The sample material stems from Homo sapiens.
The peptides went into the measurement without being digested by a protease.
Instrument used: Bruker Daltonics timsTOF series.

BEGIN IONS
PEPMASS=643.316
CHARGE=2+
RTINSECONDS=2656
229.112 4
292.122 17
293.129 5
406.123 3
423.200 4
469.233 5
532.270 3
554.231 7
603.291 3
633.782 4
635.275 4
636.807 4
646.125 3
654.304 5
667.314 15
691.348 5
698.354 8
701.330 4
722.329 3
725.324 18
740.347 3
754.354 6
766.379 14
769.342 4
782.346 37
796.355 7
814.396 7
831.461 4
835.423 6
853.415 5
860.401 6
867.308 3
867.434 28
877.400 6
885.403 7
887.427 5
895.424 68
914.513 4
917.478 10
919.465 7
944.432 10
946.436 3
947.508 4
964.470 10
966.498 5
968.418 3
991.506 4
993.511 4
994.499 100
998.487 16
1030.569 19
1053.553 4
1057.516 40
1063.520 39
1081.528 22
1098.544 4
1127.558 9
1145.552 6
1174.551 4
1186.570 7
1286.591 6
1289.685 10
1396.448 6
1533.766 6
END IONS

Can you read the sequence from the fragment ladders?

The precursor at m/z 643.316, charge 2+, has a neutral mass of 1284.617 Da.

y fragments, read from the C-terminus, starting with one water and one proton (19.018):
y2 292.122: +273.104 = maybe S + W; order not shown
y(n) 698.354: +406.232 = a stretch that the mass alone does not identify
y(n) 944.432: +246.078 = maybe D + M; order not shown
y(n) 1057.516: +113.084 = L/I
y(n) 1186.570: +129.054 = E
From: last y ion; to: whole peptide (MH+); difference: 99.05 = V

b ladder, read from the N-terminal end, beginning with a proton (1.007):
b2 229.112: +228.105 = maybe D + L/I, or E + V, or M + P, or N + N; order not shown
b(n) 725.324: +496.212 = a stretch that the mass alone does not identify
b(n) 782.346: +57.022 = G
b(n) 895.424: +113.078 = L/I
b(n) 994.499: +99.075 = V
b(n) 1081.528: +87.029 = S
Spacing between the final b ion and MH+ minus water: 186.09 = W

Given the precursor mass, the b ion at 725.324 and the y ion at 698.354 break bonds that are 137.05 apart: H

Combined: VEL[gap 246.078]HGLVSW. These steps give only the mass of each gap. I and L are not distinguished.

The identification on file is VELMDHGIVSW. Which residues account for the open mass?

246.078: MD, 246.067 by calculation
Peptide mass: 1284.617 Da (calculated).

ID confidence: 99%
Fragment annotation: 292.122 = y2; 698.354 = y6; 944.432 = y8; 1057.516 = y9; 1186.570 = y10; 229.112 = b2; 725.324 = b6; 782.346 = b7; 895.424 = b8; 994.499 = b9; 1081.528 = b10; 877.400 = b8-18; 1063.520 = b10-18; 532.270 = b10-18^2+; 754.354 = a7; 867.434 = a8; 966.498 = a9; 423.200 = DHGI internal; 293.129 = y2 13C